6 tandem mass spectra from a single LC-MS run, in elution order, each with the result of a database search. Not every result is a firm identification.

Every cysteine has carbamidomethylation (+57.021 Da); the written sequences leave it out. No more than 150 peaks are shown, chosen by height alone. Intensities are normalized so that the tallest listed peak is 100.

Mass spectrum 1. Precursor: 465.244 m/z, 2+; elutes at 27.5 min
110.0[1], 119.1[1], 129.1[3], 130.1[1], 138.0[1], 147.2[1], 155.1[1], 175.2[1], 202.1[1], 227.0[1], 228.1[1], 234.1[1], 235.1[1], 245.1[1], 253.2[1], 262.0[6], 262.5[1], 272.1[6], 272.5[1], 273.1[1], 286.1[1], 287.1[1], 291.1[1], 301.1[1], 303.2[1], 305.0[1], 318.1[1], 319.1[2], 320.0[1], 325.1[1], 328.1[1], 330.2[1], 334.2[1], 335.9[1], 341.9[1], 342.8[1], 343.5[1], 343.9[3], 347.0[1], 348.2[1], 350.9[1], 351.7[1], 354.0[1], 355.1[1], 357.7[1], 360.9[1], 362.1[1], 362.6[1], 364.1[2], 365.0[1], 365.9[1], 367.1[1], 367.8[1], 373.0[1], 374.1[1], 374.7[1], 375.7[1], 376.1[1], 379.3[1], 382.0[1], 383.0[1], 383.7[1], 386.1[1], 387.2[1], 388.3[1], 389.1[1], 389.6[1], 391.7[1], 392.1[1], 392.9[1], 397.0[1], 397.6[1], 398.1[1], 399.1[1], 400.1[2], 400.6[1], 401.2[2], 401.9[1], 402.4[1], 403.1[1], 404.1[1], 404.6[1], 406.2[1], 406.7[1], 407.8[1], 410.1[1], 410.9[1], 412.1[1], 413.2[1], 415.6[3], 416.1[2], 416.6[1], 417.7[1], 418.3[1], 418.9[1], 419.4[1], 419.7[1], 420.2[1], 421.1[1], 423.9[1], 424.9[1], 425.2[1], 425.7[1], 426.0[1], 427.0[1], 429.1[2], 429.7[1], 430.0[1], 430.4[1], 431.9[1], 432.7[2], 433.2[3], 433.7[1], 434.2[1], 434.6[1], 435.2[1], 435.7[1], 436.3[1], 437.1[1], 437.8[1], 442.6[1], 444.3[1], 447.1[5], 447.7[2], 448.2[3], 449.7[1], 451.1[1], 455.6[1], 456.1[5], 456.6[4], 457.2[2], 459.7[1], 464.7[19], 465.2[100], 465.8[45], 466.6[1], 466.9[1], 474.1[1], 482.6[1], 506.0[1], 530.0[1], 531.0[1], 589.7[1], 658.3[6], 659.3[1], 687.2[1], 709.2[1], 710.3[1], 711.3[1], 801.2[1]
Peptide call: KDREEPR
Match probability: 0.75
What each peak is:
m/z 175.2: y1
m/z 272.1: y2
m/z 343.9: y5++
m/z 400.1: b3
m/z 401.2: y3
m/z 456.1: precursor-H2O++
m/z 658.3: b5
m/z 659.3: b5 isotope

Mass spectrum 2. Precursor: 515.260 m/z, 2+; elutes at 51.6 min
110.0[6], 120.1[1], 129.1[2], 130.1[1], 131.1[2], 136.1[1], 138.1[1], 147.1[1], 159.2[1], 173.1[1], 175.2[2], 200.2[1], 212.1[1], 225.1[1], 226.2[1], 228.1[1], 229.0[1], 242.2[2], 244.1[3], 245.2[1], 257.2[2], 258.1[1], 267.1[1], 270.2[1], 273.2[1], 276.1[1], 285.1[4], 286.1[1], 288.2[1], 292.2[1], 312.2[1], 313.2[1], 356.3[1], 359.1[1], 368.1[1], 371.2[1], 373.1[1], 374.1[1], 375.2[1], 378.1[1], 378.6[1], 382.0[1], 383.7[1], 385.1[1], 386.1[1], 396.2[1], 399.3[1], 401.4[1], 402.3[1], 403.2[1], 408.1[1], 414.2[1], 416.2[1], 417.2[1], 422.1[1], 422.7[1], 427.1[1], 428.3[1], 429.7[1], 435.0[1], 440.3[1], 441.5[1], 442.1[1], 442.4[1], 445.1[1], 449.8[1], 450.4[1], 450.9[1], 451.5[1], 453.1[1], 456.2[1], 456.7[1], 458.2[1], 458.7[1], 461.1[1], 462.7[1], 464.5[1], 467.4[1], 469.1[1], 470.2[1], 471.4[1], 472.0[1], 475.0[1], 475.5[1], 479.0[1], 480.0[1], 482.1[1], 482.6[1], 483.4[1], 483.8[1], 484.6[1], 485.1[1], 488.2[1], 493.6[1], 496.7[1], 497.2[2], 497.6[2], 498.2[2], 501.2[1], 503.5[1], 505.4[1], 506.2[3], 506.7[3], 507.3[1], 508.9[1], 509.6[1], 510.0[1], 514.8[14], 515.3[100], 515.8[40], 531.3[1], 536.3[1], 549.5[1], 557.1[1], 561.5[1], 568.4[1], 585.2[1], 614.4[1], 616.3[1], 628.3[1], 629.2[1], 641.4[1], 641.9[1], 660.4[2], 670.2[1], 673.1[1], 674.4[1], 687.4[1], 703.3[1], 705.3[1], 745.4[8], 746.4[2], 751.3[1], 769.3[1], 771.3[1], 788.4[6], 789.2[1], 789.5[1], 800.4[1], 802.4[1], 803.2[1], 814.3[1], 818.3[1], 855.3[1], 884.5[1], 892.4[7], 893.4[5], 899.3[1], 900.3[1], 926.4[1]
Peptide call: HFEQAIER
Match probability: 0.70
What each peak is:
m/z 120.1: immonium F
m/z 175.2: y1
m/z 257.2: a2
m/z 267.1: b2-H2O
m/z 285.1: b2
m/z 386.1: a3
m/z 396.2: b3-H2O
m/z 414.2: b3
m/z 488.2: y4
m/z 506.7: precursor-H2O++
m/z 616.3: y5
m/z 745.4: y6
m/z 746.4: y6 isotope
m/z 892.4: y7
m/z 893.4: y7 isotope

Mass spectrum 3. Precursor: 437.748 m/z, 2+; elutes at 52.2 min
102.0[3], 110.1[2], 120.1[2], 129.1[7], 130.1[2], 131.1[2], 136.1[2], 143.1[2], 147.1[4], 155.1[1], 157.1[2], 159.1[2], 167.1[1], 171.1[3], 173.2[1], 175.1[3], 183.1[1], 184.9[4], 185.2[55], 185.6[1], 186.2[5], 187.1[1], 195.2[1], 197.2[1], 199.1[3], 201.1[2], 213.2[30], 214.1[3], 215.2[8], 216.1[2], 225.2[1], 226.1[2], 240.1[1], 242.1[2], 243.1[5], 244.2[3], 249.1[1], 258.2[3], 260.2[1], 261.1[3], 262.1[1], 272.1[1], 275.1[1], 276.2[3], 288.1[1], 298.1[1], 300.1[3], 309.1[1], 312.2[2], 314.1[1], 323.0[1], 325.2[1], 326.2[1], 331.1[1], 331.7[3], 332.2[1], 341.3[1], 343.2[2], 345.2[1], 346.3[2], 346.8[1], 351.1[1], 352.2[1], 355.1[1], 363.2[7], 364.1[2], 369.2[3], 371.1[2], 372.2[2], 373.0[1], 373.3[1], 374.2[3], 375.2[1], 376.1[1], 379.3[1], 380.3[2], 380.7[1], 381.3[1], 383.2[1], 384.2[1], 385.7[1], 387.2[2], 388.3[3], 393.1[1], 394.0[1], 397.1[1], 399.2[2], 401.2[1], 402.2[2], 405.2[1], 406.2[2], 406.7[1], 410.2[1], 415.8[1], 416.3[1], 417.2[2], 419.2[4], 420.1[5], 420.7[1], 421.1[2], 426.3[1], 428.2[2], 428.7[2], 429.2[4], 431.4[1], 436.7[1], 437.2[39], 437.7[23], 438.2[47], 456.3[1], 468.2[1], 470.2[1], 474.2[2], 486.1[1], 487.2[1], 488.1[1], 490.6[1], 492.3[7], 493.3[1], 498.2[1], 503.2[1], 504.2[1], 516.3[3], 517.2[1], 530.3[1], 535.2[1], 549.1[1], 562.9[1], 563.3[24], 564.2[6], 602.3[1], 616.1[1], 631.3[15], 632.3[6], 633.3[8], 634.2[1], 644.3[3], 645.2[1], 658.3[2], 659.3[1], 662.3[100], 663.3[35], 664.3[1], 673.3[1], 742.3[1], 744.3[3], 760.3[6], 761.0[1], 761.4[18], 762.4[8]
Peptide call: LVVAESEK
Match probability: 0.98
What each peak is:
m/z 129.1: y1-H2O
m/z 147.1: y1
m/z 185.2: a2
m/z 213.2: b2
m/z 258.2: y2-H2O
m/z 276.2: y2
m/z 312.2: b3
m/z 363.2: y3
m/z 364.1: y3 isotope
m/z 492.3: y4
m/z 493.3: y4 isotope
m/z 563.3: y5
m/z 564.2: y5 isotope
m/z 644.3: y6-H2O
m/z 645.2: y6-H2O isotope
m/z 662.3: y6
m/z 663.3: y6 isotope
m/z 744.3: y7-NH3
m/z 761.4: y7
m/z 762.4: y7 isotope

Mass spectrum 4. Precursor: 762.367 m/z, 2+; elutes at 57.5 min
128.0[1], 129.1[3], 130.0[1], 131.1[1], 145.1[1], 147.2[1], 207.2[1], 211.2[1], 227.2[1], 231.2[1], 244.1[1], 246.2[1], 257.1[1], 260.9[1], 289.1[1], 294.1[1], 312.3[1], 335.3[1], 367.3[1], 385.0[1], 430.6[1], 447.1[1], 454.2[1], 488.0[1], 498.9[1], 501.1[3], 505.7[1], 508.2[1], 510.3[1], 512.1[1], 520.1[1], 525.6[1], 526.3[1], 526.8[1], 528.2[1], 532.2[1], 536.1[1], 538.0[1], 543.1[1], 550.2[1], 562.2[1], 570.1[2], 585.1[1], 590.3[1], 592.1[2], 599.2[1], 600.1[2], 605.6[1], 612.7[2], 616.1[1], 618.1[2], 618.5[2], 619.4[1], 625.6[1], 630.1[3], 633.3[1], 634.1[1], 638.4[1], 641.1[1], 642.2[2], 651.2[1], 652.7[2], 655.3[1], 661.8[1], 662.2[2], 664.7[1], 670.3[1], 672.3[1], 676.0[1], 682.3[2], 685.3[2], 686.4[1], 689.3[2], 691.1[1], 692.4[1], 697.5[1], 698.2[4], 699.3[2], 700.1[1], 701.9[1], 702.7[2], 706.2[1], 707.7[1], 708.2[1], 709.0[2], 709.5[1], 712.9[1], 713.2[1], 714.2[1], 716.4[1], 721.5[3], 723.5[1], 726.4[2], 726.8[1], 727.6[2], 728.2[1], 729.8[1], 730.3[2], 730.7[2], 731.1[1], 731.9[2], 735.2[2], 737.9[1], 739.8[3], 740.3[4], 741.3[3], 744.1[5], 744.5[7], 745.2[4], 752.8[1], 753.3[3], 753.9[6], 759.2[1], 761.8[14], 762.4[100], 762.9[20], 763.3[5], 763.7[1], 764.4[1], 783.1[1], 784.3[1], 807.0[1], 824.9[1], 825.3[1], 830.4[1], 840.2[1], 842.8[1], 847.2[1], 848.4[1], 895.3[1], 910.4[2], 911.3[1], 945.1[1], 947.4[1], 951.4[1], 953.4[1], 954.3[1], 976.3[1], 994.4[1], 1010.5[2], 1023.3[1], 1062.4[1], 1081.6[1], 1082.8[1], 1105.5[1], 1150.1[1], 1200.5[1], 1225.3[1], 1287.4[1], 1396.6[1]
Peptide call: no reliable match

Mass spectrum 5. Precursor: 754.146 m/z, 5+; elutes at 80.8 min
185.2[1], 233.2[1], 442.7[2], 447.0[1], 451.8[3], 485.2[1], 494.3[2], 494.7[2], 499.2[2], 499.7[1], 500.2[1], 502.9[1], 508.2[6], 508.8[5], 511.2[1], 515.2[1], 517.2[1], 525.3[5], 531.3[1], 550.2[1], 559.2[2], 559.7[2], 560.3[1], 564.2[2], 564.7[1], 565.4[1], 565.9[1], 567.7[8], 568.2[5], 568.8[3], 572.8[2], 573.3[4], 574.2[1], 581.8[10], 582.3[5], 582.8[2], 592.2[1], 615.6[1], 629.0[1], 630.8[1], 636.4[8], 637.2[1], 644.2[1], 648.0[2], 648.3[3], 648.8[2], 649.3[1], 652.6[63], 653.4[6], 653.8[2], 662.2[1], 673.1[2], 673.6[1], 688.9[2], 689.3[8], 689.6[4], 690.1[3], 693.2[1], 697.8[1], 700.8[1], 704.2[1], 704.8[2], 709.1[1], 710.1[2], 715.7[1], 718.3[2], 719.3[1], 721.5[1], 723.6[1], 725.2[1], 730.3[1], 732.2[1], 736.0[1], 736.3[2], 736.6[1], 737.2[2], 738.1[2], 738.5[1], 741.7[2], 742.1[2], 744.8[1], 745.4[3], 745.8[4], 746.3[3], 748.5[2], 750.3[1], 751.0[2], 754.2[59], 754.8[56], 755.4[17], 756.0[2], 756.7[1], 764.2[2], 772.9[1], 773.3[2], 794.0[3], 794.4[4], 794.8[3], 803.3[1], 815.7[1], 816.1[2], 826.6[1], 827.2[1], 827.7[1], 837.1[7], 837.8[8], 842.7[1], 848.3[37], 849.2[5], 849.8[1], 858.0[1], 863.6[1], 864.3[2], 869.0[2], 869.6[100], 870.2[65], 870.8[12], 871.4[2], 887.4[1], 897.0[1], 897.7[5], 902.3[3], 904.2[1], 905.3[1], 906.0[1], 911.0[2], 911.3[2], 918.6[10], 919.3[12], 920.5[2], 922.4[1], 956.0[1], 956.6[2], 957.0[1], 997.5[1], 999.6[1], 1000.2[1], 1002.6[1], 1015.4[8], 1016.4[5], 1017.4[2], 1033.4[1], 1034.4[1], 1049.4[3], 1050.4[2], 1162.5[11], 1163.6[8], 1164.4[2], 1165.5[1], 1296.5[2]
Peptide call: none found

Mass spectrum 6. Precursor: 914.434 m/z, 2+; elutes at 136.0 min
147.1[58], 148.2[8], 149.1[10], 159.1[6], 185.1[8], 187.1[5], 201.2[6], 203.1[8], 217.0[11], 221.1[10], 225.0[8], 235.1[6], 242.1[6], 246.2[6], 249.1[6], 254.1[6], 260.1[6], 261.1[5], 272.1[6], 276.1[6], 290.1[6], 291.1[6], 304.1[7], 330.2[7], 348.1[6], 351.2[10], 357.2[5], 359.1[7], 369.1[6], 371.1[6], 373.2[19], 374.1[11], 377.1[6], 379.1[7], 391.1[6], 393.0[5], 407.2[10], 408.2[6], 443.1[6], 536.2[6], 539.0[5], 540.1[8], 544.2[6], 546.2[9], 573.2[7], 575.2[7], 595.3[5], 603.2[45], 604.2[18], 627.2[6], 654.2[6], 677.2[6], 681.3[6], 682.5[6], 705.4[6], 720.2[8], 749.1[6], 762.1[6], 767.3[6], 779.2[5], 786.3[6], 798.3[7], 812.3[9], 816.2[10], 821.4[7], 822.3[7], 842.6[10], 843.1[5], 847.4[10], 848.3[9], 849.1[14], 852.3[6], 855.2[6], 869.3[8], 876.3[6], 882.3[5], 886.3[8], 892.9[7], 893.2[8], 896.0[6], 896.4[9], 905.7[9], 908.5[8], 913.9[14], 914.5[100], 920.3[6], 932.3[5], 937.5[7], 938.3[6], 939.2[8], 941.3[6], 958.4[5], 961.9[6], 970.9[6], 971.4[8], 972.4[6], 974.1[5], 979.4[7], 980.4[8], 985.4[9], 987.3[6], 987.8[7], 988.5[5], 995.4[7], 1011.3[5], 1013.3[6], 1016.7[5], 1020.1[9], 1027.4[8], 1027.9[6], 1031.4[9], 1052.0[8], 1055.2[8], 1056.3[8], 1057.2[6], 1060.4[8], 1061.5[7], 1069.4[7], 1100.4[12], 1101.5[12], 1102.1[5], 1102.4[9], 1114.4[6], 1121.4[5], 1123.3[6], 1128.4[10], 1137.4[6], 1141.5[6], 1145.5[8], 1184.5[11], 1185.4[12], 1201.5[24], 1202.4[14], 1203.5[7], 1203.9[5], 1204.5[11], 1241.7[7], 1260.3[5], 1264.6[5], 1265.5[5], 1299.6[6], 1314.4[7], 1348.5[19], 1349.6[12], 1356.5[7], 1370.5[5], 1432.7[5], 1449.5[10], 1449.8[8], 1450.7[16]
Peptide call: ASGYTFTDYYINWVK
Match probability: 0.90
What each peak is:
m/z 147.1: y1
m/z 246.2: y2
m/z 379.1: b4
m/z 546.2: y4
m/z 627.2: b6
m/z 822.3: y6
m/z 985.4: y7
m/z 1100.4: y8
m/z 1201.5: y9
m/z 1202.4: y9 isotope
m/z 1348.5: y10
m/z 1349.6: y10 isotope

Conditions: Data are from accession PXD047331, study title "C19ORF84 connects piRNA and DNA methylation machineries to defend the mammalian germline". Material from Mus musculus was analysed. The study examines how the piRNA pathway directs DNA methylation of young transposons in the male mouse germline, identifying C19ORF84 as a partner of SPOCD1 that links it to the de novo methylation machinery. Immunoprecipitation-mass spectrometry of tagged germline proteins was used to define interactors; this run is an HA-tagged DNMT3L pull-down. Proteolytic enzyme: trypsin. Spectra from Orbitrap Fusion Lumos, fragmentation method HCD. Fragment tolerance: 0.5 m/z.